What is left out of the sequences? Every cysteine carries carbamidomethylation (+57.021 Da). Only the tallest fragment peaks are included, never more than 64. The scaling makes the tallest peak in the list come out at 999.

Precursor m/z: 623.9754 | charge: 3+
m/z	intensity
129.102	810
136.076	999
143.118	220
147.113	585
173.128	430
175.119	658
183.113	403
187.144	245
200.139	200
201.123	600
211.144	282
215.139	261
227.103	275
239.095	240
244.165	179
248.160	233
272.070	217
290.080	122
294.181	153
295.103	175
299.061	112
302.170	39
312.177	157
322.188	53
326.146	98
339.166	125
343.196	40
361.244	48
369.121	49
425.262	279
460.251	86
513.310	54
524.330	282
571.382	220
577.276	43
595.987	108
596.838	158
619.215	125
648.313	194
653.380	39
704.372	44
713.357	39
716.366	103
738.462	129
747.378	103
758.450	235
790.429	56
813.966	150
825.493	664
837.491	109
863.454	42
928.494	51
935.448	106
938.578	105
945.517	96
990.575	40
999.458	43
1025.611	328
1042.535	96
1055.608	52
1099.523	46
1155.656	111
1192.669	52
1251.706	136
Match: ECTNNPESISLTVLHR
Match confidence: 0.99
Modified residues: only the fixed ones; Chemical formula: C77H128N24O28S; Monoisotopic mass: 1868.9051 Da; Precursor error: -0.4 ppm; Bonds covered: 10 of 15; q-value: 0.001; Protein match: Lipid-binding serum glycoprotein N-terminal domain-containing protein (LOC102170799, A0A452FIU2); Position in protein: 167-182; Protein's organism: Capra hircus; Cleavage: one end was not made by the enzyme
Fragment assignments: 825.493: y7; 175.119: y1; 1025.611: y9; 524.330: y4; 425.262: y3; 272.070: b2-H2O; 312.177: y2; 1251.706: y11; 738.462: y6; 619.215: b5; 290.080: b2; 938.578: y8; 326.146: internal NNP; 513.310: y9++; 302.170: internal SLT

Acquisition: The sample under study is from Capra hircus. Experimental condition: material: rumen fluid. Proteins were proteolysed with trypsin. The experiment used Q Exactive HF as its mass spectrometer.